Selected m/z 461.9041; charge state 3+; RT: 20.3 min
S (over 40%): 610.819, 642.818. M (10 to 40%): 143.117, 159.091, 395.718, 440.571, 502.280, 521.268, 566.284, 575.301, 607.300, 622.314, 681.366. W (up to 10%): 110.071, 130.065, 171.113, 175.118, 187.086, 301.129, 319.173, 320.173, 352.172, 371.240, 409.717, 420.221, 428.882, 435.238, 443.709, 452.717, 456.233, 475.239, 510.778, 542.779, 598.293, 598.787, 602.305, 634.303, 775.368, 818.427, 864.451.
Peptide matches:
1. VAERPQHMLM(ox)R 0.98
Chemical formula: C57H98N20O16S2; Calculated monoisotopic mass: 1382.6911 Da; Error: -0.5 ppm; Explained intensity: 82%; Cleavages seen: 7 of 10; Observed mass: 1382.690 Da
Peak annotations:
110.071 → imm. H
143.117 → a2
171.113 → b2
175.118 → y1
320.173 → y5-CH4SO 2+
352.172 → y5 2+
371.240 → y3-CH4SO
409.717 → b7 2+
428.882 → y10 3+
435.238 → y3
440.571 → parent-CH4SO 3+
456.233 → parent-NH3 3+
475.239 → b8 2+
502.280 → y4-CH4SO
510.778 → y8-CH4SO 2+
542.779 → y8 2+
566.284 → y4
575.301 → y9-CH4SO 2+
598.293 → y9-H2O 2+
598.787 → y9-NH3 2+
607.300 → y9 2+
610.819 → y10-CH4SO 2+
634.303 → y10-NH3 2+
642.818 → y10 2+
681.366 → b6
818.427 → b7
864.451 → y7-CH4SO
Looks chimeric with: GGWTTTSGR/2 at m/z 461.72, with b3 301.129, y3 319.173, y4 420.221, y5 521.268, y6 622.314

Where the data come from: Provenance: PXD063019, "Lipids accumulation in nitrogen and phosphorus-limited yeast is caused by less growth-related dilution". The study's record names Yarrowia lipolytica and Rhodotorula toruloides. Sample details: strain: IFO0880; material: cells; method: label-free data-dependent acquisition, Orbitrap Fusion Lumos. The proteins were cleaved with trypsin. The technique used to fragment the peptides was HCD.